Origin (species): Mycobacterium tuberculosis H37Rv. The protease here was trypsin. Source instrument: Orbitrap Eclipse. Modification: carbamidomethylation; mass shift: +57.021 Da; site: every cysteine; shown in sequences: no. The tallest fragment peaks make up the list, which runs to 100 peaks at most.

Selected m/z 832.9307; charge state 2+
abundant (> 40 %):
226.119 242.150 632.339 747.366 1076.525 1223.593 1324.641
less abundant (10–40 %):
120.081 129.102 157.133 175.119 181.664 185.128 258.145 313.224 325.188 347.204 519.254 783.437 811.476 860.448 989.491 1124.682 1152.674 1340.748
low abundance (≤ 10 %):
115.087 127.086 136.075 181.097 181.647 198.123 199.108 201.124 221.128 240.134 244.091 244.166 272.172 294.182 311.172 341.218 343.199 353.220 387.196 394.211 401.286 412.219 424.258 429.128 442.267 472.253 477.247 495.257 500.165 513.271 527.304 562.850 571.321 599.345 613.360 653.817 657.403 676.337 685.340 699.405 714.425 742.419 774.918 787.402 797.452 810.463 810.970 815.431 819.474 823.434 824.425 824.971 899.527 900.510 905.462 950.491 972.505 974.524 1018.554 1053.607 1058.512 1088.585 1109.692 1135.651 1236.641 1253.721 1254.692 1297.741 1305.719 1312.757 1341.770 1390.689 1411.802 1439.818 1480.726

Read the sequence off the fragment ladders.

Given a precursor m/z of 832.9307 and a charge of 2+, the neutral mass equals 1663.847 Da.

y ions: C-terminus first, starting mass water plus a proton (19.018):
y1 175.119: +156.101 = R
y3 347.204: +172.085 = a gap that may be A + T (this step gives no order)
y5 519.254: +172.050 = a gap that may be D + G (this step gives no order)
y6 632.339: +113.085 = L/I
y7 747.366: +115.027 = D
y8 860.448: +113.082 = L/I
y9 989.491: +129.043 = E
y10 1076.525: +87.034 = S
y11 1223.593: +147.068 = F
y12 1324.641: +101.048 = T
y? 1480.726: +156.085 = a gap that may be R, or G + V (this step gives no order)
Subtracting the last y ion from MH+: 184.13 = a gap that may be A + L/I (this step gives no order)

b-ion series, N-terminus onward, starting at 1.007 (a proton):
b2 185.128: +184.121 = a gap that may be A + L/I (this step gives no order)
b3 242.150: +57.022 = G
b4 341.218: +99.068 = V
b5 442.267: +101.049 = T

Result: [184.121]GVTFSELDL[172.050][172.085]R, incomplete where a mass is shown. L = Leu or Ile.

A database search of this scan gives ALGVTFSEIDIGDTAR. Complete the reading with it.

AL weighs 184.121, for the gap of 184.121.
GD weighs 172.048, for the gap of 172.050.
TA weighs 172.085, for the gap of 172.085.
Its calculated mass is 1663.842 Da, and the precursor gives 1663.847.

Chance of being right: 99%
Assignments: 120.081 imm(F); 157.133 a2; 175.119 y1; 185.128 b2; 201.124 internal VT; 240.134 internal GVT-H2O; 242.150 b3; 258.145 internal GVT; 313.224 a4; 341.218 b4; 347.204 y3; 424.258 b5-H2O; 442.267 b5; 519.254 y5; 571.321 b6-H2O; 632.339 y6; 653.817 y12-H2O++; 747.366 y7; 787.402 b8-H2O; 824.425 precursor-NH3++; 860.448 y8; 989.491 y9; 1058.512 y10-H2O; 1076.525 y10; 1223.593 y11; 1324.641 y12; 1480.726 y14